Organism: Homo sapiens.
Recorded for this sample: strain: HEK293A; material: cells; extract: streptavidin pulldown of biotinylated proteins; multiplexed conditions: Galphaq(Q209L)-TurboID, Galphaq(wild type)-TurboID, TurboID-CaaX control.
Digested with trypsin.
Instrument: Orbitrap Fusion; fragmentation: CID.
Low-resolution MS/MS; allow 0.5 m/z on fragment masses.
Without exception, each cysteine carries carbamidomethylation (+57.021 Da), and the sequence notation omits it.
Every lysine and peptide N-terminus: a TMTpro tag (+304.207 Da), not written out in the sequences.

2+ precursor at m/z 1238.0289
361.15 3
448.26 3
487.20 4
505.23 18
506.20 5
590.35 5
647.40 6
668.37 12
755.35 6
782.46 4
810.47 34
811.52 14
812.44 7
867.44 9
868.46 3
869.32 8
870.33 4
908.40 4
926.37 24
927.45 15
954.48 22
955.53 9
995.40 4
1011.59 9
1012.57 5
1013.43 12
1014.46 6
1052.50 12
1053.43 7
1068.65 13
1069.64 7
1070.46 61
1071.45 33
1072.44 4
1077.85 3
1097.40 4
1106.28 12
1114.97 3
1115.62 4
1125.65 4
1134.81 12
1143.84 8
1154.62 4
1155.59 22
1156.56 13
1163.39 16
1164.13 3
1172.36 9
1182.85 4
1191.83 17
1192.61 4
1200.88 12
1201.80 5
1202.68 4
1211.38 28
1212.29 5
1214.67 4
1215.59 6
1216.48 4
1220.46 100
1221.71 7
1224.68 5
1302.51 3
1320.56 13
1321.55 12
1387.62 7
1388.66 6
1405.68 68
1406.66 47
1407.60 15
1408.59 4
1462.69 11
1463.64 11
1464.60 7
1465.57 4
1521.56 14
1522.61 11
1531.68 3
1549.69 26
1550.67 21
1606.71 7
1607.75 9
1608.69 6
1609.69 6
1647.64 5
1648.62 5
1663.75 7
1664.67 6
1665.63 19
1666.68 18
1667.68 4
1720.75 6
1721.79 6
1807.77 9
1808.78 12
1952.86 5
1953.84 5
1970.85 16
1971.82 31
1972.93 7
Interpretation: GGGGGGYGSGGSSYGSGGGSYGSGGGGGG, probability 99%
Molecular formula: C93[13C]7H144N30[15N]2O42 | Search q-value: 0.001 | From protein: Keratin, type II cytoskeletal 1 (KRT1, P04264) | Residues: 519-547 | Observed mass: 2474.043 Da | Termini: one end was not made by the enzyme | Residues whose order the peaks leave open: G1-G5, S13-Y14
Annotated peaks: 361.15 is y6, 448.26 is y7, 505.23 is y8, 668.37 is y9, 755.35 is y10, 869.32 is y12, 926.37 is y13, 1013.43 is y14, 1070.46 is y15, 1320.56 is y17, 1407.60 is y18, 1521.56 is y20, 1665.63 is y22, 590.35 is b5, 647.40 is b6, 810.47 is b7, 867.44 is b8, 954.48 is b9, 1011.59 is b10, 1068.65 is b11, 1155.59 is b12, 1405.68 is b14, 1462.69 is b15, 1549.69 is b16, 1606.71 is b17, 1663.75 is b18, 1720.75 is b19, 1807.77 is b20, 1970.85 is b21, 487.20 is y8-H2O, 908.40 is y13-H2O, 995.40 is y14-H2O, 1052.50 is y15-H2O, 1215.59 is y16-H2O, 1302.51 is y17-H2O, 1647.64 is y22-H2O, 1224.68 is b13-H2O, 1387.62 is b14-H2O, 1531.68 is b16-H2O, 1952.86 is b21-H2O, 782.46 is a7, 1214.67 is a13, 506.20 is y8 M+1, 811.52 is b7 M+1, 868.46 is b8 M+1, 870.33 is y12 M+1, 927.45 is y13 M+1, 955.53 is b9 M+1, 1012.57 is b10 M+1, 1014.46 is y14 M+1, 1053.43 is y15-H2O M+1, 1069.64 is b11 M+1, 1071.45 is y15 M+1, 1156.56 is b12 M+1, 1216.48 is y16-H2O M+1, 1321.55 is y17 M+1, 1406.66 is b14 M+1, 1408.59 is y18 M+1, 1463.64 is b15 M+1, 1522.61 is y20 M+1, 1550.67 is b16 M+1, 1607.75 is b17 M+1, 1648.62 is y22-H2O M+1, 1664.67 is b18 M+1, 1666.68 is y22 M+1, 1721.79 is b19 M+1, 1808.78 is b20 M+1, 1953.84 is b21-H2O M+1